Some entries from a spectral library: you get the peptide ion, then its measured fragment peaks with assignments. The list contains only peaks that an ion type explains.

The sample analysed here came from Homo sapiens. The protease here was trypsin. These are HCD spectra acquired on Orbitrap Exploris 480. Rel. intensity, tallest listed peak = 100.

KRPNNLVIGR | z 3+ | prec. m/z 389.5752
• 175.120[100] = y1
• 345.228[53] = y3
• 444.295[41] = y4
• 610.342[18] = b5
• 593.317[16] = b5-NH3
• 158.093[11] = y1-NH3
• 297.163[10] = b5-NH3(2+)
• 232.141[10] = y2
• 215.114[8] = y2-NH3
• 268.177[6] = b2-NH3
• 185.166[6] = int. LV-CO
• 305.676[5] = b5(2+)
• 557.383[5] = y5
• 328.201[5] = y3-NH3
• 362.211[4] = b6(2+)
• 695.435[4] = a6
• 496.304[4] = b4
• 723.437[4] = b6
• 353.706[4] = b6-NH3(2+)
• 157.110[3] = y1-H2O
• 213.161[3] = int. LV
Est. probability: 0.99

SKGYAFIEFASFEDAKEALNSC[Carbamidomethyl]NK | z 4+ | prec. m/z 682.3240
• 120.081[100] = Imm-F
• 987.489[34] = b18-H2O(2+)
• 654.332[34] = b6
• 129.103[33] = y1-H2O
• 136.077[22] = Imm-Y
• 622.259[21] = y5
• 896.455[20] = b8
• 806.864[18] = y14(2+)
• 842.900[18] = y15(2+) isotope
• 935.422[17] = y8
• 806.387[17] = y7
• 842.398[14] = y15(2+)
• 915.931[13] = y16(2+)
• 147.114[13] = y1
• 763.361[11] = y13(2+)
• 689.820[11] = y12(2+)
• 508.220[10] = y4
• 1063.539[9] = y9
• 292.132[9] = int. GYA
Est. probability: 0.99

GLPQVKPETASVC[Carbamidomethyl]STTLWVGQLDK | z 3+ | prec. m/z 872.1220
• 560.303[100] = y5
• 845.452[89] = y7
• 226.120[67] = int. PQ
• 659.376[63] = y6
• 958.539[62] = y8
• 1059.594[45] = y9
• 262.141[32] = y2
• 325.188[30] = int. PQV
• 143.118[27] = a2
• 453.280[27] = int. PQVK
• 1207.653[26] = b12
• 1408.700[22] = y12 isotope
• 1160.629[21] = y10
• 1247.665[21] = y11
• 1407.703[20] = y12
• 495.296[20] = b5
• 375.224[19] = y3
• 1108.594[18] = b11
• 147.113[18] = y1
• 133.044[18] = Imm-C(cam)
• 129.103[17] = y1-H2O
Est. probability: 0.99

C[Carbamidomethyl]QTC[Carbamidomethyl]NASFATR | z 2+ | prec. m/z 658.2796
• 1027.472[100] = y9
• 926.424[59] = y8
• 581.306[43] = y5
• 766.383[40] = y7
• 652.344[39] = y6
• 289.098[30] = b2
• 133.044[27] = a1
• 390.147[20] = b3
• 494.277[18] = y4
• 272.071[14] = b2-NH3
• 175.120[14] = y1
• 347.204[12] = y3
• 1009.445[11] = y9-H2O
• 649.273[10] = prec-H2O(2+)
• 372.132[8] = b3-H2O
Est. probability: 0.99